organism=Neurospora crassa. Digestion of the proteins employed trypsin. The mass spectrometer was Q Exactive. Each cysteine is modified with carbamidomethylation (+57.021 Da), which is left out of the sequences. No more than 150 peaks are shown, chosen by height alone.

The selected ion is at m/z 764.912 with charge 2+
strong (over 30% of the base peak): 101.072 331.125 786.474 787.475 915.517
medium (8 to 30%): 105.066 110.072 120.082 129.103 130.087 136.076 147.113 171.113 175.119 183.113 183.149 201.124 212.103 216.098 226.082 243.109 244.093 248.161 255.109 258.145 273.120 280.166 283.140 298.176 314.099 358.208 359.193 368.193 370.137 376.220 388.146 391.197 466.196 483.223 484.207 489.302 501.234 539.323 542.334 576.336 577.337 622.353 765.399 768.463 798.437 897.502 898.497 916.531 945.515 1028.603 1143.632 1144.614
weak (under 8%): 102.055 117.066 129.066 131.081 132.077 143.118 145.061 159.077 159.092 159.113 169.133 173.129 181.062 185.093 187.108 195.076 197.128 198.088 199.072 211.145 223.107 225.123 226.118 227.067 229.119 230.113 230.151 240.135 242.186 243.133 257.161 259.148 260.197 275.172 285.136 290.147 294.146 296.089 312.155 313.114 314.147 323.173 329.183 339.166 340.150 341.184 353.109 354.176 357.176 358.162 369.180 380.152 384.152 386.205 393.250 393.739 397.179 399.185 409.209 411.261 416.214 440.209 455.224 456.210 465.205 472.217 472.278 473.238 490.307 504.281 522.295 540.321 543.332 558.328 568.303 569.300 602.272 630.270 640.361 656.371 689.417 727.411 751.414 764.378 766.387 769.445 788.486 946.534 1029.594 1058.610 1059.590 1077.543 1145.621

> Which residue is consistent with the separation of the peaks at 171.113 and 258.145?
It works out to 87.032, which fits serine (S) (residue mass 87.032).

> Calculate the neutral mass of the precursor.
In daltons, 1527.809, from (m/z − 1.00728) × 2.

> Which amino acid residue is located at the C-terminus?
The residue is lysine (K).

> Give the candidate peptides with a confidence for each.
IGSQDIEPLSLQTK, probability 0.99

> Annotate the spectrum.
immonium Q at 101.072; immonium E at 102.055; internal GS-CO at 117.066; y1-H2O at 129.103; y1-NH3 at 130.087; a2 at 143.118; internal GS at 145.061; y1 at 147.113; b2 at 171.113; internal LS-CO at 173.129; internal LS-H2O at 183.113; internal PL-CO at 183.149; internal SQ-H2O at 198.088; internal LS at 201.124; internal PL at 211.145; internal QT-H2O at 212.103; internal SQ at 216.098; internal IE-H2O at 225.123; internal DI at 229.119; internal QT at 230.113; a3 at 230.151; b3-H2O at 240.135; internal IE at 243.133; internal QD at 244.093; y2 at 248.161; internal GSQ-H2O at 255.109; b3 at 258.145; b3 13C at 259.148; internal GSQ at 273.120; internal PLS-H2O at 280.166; internal PLS at 298.176; internal SQD-H2O at 313.114; internal SLQ at 329.183; internal SQD at 331.125; internal DIE-H2O at 340.150; internal QDI at 357.176; internal DIE at 358.162; y3-H2O at 358.208; y3-NH3 at 359.193; b4-H2O at 368.193; b4-NH3 at 369.180; y3 at 376.220; b4 at 386.205; internal GSQD at 388.146; y7(2+) at 393.739; internal PLSL at 411.261; y4-NH3 at 472.278; a5 at 473.238; b5-H2O at 483.223; b5-NH3 at 484.207; y4 at 489.302; y4 13C at 490.307; b5 at 501.234; internal PLSLQ at 539.323; y5-H2O at 558.328; y5 at 576.336; y5 13C at 577.337; y6 at 689.417; y7-H2O at 768.463; y7-NH3 at 769.445; y7 at 786.474; y7 13C at 787.475; y8-H2O at 897.502; y8 at 915.517; y9 at 1028.603; y10 at 1143.632